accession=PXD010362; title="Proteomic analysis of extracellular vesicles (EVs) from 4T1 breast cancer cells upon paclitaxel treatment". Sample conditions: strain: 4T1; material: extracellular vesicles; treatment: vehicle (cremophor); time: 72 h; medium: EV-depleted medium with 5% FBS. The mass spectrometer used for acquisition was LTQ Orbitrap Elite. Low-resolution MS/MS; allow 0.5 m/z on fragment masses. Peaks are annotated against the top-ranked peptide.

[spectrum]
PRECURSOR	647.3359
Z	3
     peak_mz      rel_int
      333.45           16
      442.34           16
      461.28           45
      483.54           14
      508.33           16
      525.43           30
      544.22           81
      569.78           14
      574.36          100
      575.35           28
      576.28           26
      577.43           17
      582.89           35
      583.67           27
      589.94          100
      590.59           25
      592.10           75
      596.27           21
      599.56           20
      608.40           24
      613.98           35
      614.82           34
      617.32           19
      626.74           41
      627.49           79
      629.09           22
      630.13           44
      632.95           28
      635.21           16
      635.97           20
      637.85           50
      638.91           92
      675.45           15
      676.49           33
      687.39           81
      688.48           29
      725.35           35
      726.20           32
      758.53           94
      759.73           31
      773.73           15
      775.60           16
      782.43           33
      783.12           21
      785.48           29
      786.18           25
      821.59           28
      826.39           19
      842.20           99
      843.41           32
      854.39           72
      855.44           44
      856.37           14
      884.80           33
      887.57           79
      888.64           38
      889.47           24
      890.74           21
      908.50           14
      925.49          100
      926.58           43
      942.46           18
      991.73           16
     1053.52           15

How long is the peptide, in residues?
It has 17 residues.

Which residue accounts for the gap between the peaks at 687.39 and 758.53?
Observed difference: 71.14. Matching residue: alanine (A). Residue mass: 71.04.

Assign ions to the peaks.
  461.28 y4+
  574.36 y5+
  687.39 y6+
  758.53 y7+
  887.57 y8+
  544.22 y10++
  608.40 y11++
  596.27 b5+
  725.35 b6+
  854.39 b7+
  925.49 b8+
  1053.52 b9+
  592.10 b10++
  627.49 b11++
  599.56 y11-H2O++
  826.39 a7+
  508.33 y9++ or b4-NH3+
  575.35 y5+ isotope
  688.48 y6+ isotope
  759.73 y7+ isotope
  855.44 b7+ isotope
  888.64 y8+ isotope
  926.58 b8+ isotope

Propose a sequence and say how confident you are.
[-18.0106]-ERQEAEEAKEALLQASR (prob. 99%)

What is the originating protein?
Moesin (Msn, P26041), residues 392 to 408.

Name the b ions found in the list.
b5, b6, b7, b8, b9, b10 and b11.